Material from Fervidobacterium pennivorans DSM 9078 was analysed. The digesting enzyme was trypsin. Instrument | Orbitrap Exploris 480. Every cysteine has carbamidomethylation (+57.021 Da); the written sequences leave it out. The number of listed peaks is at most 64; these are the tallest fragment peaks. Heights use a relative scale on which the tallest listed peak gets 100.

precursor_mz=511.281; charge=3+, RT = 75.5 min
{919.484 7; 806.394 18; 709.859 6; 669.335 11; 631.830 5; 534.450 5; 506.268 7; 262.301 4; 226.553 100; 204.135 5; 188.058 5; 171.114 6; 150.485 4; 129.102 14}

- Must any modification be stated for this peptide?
  None.

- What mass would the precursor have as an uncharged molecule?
  1530.821 Da, the result of (m/z minus 1.00728) times 3.

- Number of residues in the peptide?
  13 amino acid residues.

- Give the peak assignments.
  506.268 (y4) | 669.335 (y5) | 806.394 (y6) | 919.484 (y7) | 631.830 (y10^2) | 171.114 (b2)

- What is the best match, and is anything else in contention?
  LGVETIIHYSFPR (99%)

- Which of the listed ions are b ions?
  b2.

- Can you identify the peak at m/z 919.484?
  The peak at m/z 919.484 comes from y7, that is, the last 7 residues (IHYSFPR), charge 1+.

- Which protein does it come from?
  DUF3798 domain-containing protein (Ferpe_1690, H9UE05), residues 148 to 160.